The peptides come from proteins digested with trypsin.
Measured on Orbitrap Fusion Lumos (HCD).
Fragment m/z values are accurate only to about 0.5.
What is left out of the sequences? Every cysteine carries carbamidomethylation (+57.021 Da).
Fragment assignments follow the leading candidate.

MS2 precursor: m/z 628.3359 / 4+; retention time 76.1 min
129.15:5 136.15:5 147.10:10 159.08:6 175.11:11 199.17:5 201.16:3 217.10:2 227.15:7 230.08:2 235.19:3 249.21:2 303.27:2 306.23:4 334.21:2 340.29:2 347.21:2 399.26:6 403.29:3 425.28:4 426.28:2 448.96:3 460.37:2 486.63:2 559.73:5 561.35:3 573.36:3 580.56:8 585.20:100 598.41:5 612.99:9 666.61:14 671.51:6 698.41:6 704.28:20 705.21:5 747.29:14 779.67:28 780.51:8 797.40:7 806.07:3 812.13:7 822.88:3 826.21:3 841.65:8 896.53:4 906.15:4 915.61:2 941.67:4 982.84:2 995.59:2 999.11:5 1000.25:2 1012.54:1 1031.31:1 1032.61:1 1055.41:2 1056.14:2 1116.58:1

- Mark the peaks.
  129.15	y1-H2O
147.10	y1
175.11	b2
347.21	y3
399.26	y7²⁺
573.36	y5
666.61	y19³⁺
704.28	y20³⁺
747.29	y15²⁺ or y21³⁺
779.67	y22³⁺
797.40	y7
896.53	y8
995.59	y9
999.11	y19²⁺

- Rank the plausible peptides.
  - SSPEISLRFESGPGAVVHSLLAEK [very high]